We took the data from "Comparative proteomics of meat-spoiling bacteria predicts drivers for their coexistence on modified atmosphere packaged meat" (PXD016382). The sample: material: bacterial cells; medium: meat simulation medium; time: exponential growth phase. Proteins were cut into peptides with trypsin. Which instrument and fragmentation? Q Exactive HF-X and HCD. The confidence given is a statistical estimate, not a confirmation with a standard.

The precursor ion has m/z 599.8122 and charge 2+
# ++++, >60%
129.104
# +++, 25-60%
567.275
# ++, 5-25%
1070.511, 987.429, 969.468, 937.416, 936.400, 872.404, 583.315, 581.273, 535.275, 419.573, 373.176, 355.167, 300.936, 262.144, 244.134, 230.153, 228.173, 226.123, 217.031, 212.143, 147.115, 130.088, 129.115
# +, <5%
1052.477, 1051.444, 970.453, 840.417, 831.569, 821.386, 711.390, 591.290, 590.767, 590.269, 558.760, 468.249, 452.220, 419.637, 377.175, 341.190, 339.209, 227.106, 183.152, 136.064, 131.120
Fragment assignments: {"y(1)-H2O": 129.104, "y(1)-NH3": 130.088, "y(1)": 147.115, "y(2)-H2O": 212.143, "b(2)-H2O": 226.123, "b(2)-NH3": 227.106, "y(2)": 230.153, "b(2)": 244.134, "internal-PIQ": 339.209, "y(3)-H2O": 341.190, "b(3)-H2O": 355.167, "b(3)": 373.176, "b(4)-H2O": 452.220, "internal-EPIQ": 468.249, "b(5)": 583.315, "parent-NH3(2+)": 591.290, "b(7)": 840.417, "b(8)": 969.468, "y(9)": 1070.511}
Best hit: KDEPIQEET[-18.0106]K - 90%
Modifications: dehydration on T9
Elemental formula: C51H83N13O20
Calculated mass: 1197.5877 Da
Error: +18.4 ppm
Explained intensity: 54%
Bonds covered: 7 of 9
Protein's organism: Brochothrix thermosphacta
Order taken from the database: P4-I5, Q6-E7